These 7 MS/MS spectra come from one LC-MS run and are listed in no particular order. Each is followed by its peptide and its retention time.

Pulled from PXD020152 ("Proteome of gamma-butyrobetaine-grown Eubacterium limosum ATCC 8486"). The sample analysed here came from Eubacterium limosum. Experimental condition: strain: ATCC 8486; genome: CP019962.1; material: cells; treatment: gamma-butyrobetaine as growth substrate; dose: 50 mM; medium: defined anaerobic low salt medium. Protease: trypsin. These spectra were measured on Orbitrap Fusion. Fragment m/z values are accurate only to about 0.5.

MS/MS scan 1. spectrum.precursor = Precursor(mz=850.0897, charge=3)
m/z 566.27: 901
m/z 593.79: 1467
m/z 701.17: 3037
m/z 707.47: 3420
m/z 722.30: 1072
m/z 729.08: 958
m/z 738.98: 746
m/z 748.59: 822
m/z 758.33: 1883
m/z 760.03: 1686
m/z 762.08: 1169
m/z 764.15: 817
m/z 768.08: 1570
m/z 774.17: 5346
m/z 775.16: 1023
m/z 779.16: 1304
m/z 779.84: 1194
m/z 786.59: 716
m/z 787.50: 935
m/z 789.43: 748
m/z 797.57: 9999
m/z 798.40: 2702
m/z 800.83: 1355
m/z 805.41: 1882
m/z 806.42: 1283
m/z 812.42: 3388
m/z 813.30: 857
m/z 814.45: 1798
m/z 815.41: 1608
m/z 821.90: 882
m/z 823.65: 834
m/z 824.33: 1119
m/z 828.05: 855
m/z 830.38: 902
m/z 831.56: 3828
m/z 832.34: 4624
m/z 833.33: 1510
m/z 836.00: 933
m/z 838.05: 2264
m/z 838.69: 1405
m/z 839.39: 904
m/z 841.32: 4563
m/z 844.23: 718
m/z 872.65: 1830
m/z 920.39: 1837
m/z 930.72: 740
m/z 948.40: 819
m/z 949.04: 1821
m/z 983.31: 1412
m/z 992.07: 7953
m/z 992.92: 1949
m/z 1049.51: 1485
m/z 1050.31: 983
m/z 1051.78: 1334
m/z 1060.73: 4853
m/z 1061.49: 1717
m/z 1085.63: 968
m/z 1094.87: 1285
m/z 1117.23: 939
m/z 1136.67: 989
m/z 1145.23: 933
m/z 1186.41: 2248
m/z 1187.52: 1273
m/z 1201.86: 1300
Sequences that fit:
1) IDSIHSSITGHTLHEDLSEDTIK	99%
Peak annotations: 797.57 y14(2+) | 992.07 y18(2+) | 774.17 y21(3+) | 1060.73 y19(2+) | 707.47 y19(3+) | 812.42 y22(3+) | 701.17 y12(2+) | 1186.41 y10 | 805.41 y7 | 920.39 y8 | 872.65 b16(2+) | 1049.51 y9 | 1201.86 b22(2+) | 1187.52 y10 M+1 | 722.30 b7-18 | 1050.31 y9 M+1 | 1117.23 y20(2+) | 1145.23 b21(2+) | 566.27 b5 | 948.40 y17(2+) | 844.23 parent-18(3+)
Retention time: 27.0 min

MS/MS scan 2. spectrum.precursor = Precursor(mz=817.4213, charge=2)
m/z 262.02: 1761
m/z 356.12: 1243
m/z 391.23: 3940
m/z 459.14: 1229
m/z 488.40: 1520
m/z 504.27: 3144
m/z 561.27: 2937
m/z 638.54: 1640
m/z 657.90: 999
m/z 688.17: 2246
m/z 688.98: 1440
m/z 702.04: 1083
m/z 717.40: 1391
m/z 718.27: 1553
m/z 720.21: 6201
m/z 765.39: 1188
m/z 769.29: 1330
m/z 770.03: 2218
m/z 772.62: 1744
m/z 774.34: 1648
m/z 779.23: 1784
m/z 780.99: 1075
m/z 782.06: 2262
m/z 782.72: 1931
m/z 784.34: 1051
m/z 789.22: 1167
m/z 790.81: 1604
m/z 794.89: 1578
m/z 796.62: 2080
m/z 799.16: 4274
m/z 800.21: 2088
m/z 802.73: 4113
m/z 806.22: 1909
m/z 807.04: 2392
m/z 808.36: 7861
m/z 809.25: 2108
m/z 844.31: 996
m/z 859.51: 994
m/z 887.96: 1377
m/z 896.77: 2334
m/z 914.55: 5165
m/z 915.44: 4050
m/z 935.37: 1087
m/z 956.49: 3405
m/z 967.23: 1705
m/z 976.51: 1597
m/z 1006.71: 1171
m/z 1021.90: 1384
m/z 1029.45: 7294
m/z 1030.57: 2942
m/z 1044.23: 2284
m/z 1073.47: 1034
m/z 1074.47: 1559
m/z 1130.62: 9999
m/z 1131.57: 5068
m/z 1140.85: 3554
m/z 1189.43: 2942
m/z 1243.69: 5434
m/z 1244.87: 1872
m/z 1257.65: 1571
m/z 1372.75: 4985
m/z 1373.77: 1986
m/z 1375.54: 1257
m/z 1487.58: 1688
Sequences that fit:
1) NFEITDPESLDILK	99%
Peak annotations: 1130.62 y10 | 808.36 parent-18(2+) | 1029.45 y9 | 720.21 b6 | 1243.69 y11 | 914.55 y8 | 1131.57 y10 M+1 | 1372.75 y12 | 391.23 b3 | 504.27 b4 | 1030.57 y9 M+1 | 1373.77 y12 M+1 | 1244.87 y11 M+1 | 262.02 b2 | 488.40 y4
Retention time: 35.9 min

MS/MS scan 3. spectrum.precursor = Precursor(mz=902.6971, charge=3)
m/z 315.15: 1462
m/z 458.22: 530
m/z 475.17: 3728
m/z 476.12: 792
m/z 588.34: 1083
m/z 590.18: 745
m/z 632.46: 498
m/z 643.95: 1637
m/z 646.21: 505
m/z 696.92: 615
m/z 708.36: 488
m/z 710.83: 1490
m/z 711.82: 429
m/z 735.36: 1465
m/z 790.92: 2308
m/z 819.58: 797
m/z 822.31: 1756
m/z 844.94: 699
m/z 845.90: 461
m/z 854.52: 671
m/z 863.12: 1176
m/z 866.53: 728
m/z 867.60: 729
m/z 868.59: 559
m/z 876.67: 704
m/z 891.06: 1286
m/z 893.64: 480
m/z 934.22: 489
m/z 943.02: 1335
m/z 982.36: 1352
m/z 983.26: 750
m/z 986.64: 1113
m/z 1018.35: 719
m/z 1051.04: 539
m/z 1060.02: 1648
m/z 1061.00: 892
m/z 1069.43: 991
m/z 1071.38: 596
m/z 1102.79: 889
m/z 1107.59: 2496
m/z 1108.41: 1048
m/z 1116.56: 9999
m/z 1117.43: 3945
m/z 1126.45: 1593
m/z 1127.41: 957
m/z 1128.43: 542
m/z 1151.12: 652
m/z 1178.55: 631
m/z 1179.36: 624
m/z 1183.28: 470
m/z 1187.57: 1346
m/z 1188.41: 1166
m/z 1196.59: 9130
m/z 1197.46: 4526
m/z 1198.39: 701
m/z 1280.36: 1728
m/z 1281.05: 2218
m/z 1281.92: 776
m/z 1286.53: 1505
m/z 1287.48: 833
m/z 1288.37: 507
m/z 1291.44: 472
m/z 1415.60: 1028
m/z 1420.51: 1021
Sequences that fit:
1) C(+57.02)EEYHALDC(+57.02)IEC(+57.02)GSC(+57.02)SFIC(+57.02)PAK	99%
Peak annotations: 1116.56 b18(2+) | 1196.59 b19(2+) | 475.17 y4 | 1107.59 b18-18(2+) | 790.92 b12(2+) | 822.31 y7 | 1280.36 b21(2+) | 1060.02 b17(2+) | 643.95 y11(2+) | 1126.45 y10 | 1286.53 y11 | 710.83 b11(2+) | 735.36 y6 | 315.15 y3 | 982.36 y8 | 1187.57 b19-18(2+) | 943.02 b15(2+) | 863.12 b14(2+) | 986.64 b16(2+) | 588.34 y5 | 1415.60 y12 | 1420.51 b11 | 1069.43 y9 | 1127.41 y10 M+1 | 1287.48 y11 M+1 | 476.12 y4 M+1 | 983.26 y8 M+1 | 1018.35 b8 | 844.94 y14(2+) | 458.22 y4-17 | 646.21 b10(2+) | 708.36 y12(2+) | 1291.44 b10
Retention time: 31.3 min

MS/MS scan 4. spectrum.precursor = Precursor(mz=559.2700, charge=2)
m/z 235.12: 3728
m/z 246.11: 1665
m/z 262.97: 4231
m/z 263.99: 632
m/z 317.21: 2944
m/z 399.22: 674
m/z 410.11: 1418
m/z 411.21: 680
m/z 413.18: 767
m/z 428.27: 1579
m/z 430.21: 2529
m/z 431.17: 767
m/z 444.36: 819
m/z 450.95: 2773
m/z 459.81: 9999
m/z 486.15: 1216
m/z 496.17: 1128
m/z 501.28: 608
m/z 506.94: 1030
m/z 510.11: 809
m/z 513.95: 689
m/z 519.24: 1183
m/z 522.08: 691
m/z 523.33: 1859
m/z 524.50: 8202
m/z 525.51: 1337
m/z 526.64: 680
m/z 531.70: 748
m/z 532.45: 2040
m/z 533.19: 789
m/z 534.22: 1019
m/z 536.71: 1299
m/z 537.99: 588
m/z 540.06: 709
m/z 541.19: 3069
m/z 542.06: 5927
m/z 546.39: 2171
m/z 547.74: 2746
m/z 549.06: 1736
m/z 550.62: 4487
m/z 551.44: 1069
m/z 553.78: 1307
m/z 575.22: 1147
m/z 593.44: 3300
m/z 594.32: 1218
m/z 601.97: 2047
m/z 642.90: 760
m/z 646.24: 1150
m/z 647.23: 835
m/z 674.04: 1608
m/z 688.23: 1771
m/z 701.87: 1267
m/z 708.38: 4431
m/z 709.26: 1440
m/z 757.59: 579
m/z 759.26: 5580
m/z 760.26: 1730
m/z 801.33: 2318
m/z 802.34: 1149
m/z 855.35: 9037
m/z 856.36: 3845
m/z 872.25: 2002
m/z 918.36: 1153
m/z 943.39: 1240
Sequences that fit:
1) DFFDYIAAR	99%
Peak annotations: 855.35 y7 | 550.62 parent-18(2+) | 708.38 y6 | 262.97 b2 | 856.36 y7 M+1 | 235.12 a2 | 593.44 y5 | 317.21 y3 | 430.21 y4 | 801.33 b6 | 872.25 b7 | 688.23 b5 | 246.11 y2 | 428.27 y7(2+) | 709.26 y6 M+1 | 410.11 b3 | 943.39 b8 | 594.32 y5 M+1 | 802.34 b6 M+1 | 413.18 y4-17 | 431.17 y4 M+1
Retention time: 35.1 min

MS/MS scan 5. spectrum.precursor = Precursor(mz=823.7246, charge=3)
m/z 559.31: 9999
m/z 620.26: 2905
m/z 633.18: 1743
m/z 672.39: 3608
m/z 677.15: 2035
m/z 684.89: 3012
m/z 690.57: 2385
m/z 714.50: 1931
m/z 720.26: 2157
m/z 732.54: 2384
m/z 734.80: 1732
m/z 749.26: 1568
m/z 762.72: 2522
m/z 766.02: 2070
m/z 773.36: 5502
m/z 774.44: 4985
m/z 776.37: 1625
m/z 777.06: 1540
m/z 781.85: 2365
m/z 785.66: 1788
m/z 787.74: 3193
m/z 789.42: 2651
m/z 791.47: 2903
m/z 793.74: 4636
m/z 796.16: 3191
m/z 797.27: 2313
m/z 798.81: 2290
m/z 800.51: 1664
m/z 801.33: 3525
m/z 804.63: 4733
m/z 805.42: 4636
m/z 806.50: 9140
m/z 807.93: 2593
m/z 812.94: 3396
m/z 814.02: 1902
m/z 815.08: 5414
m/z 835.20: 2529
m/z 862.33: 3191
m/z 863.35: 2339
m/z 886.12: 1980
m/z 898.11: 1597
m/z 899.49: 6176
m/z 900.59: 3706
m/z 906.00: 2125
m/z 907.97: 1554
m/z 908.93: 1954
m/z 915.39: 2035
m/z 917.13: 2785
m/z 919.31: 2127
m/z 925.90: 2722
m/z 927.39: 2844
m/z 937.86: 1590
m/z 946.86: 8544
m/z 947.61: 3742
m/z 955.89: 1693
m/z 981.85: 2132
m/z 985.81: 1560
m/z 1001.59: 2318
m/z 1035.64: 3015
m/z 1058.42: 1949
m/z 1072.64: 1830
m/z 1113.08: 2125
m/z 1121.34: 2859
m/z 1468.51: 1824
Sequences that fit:
1) DIDYIELDDFSAADLTLPEGEK	99%
Peak annotations: 559.31 y5 | 946.86 b17-18(2+) | 899.49 b16(2+) | 773.36 y7 | 804.63 y15(2+) | 672.39 y6 | 862.33 b7 | 620.26 b5 | 1121.34 y20(2+) | 925.90 y17(2+) | 1001.59 y9 | 981.85 y18(2+) | 1072.64 y10 | 1468.51 b13 | 734.80 b13(2+) | 955.89 b17(2+) | 749.26 b6
Retention time: 39.3 min

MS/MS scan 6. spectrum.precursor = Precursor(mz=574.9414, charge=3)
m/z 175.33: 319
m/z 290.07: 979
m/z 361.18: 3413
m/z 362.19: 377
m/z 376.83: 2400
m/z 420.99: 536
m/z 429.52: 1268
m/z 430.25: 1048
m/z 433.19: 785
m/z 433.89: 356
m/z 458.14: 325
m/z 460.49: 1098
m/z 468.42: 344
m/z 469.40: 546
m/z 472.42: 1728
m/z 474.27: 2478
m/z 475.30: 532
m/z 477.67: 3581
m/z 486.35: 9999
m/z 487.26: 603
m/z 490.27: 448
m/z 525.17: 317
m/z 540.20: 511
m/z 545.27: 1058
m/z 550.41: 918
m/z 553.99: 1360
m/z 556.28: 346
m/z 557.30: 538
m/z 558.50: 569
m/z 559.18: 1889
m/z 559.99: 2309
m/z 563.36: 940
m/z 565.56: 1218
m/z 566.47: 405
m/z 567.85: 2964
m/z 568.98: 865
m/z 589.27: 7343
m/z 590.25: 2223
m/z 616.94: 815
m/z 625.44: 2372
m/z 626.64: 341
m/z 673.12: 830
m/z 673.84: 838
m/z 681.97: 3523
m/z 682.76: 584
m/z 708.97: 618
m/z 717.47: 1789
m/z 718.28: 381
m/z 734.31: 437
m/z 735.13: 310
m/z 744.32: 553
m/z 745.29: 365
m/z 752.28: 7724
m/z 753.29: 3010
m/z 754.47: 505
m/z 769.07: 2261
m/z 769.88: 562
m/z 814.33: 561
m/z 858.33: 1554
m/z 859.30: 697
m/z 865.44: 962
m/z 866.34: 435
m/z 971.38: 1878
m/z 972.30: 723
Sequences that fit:
1) DANKEWNLYDLADR	99%
Peak annotations: 486.35 b8(2+) | 752.28 y6 | 589.27 y5 | 477.67 b8-18(2+) or b8-17(2+) | 681.97 b11(2+) | 361.18 y3 | 753.29 y6 M+1 | 567.85 b9(2+) | 474.27 y4 | 376.83 y6(2+) | 625.44 b10(2+) | 769.07 y12(2+) | 590.25 y5 M+1 | 971.38 b8 | 717.47 b12(2+) | 858.33 b7 | 429.52 b7(2+) | 290.07 y2 | 865.44 y7 | 433.19 y7(2+) | 972.30 b8 M+1 | 859.30 b7 M+1 | 744.32 b6 | 475.30 y4 M+1 | 540.20 b5-18 | 490.27 y8(2+) | 734.31 y6-18 | 866.34 y7 M+1 | 362.19 y3 M+1
Retention time: 31.7 min

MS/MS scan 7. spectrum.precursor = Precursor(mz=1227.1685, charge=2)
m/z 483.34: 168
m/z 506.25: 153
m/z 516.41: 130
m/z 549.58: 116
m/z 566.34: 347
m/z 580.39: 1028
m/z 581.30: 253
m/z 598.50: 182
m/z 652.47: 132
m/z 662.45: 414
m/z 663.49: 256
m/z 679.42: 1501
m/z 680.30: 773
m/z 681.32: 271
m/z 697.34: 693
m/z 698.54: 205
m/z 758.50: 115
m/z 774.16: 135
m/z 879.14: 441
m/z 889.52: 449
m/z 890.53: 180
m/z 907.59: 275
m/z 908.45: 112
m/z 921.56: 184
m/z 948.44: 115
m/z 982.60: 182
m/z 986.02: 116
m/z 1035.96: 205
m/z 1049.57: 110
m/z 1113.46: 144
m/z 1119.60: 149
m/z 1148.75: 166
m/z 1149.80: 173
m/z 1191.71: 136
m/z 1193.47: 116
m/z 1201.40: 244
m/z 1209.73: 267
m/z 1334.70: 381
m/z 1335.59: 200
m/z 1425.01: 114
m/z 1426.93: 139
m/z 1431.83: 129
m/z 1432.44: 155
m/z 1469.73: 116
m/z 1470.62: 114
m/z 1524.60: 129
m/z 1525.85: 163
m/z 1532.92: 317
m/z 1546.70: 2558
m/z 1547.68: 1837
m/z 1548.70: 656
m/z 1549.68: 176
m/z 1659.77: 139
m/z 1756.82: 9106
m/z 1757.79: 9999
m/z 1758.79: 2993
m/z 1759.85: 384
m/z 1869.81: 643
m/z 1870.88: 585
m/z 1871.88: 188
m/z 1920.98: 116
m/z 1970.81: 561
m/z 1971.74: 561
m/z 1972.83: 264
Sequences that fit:
1) VGQVVTIPIPDGEVQYEILDIR	99%
Peak annotations: 1757.79 y15 M+1 | 1756.82 y15 | 1546.70 y13 | 1547.68 y13 M+1 | 679.42 b7-18 | 697.34 b7 | 1869.81 y16 | 1870.88 y16 M+1 | 1971.74 y17 M+1 | 1970.81 y17 | 889.52 b9-18 | 879.14 y15(2+) | 1334.70 y11 | 566.34 b6-18 | 1532.92 b15 | 907.59 b9 | 698.54 b7 M+1 | 1335.59 y11 M+1 | 908.45 b9 M+1
Retention time: 39.2 min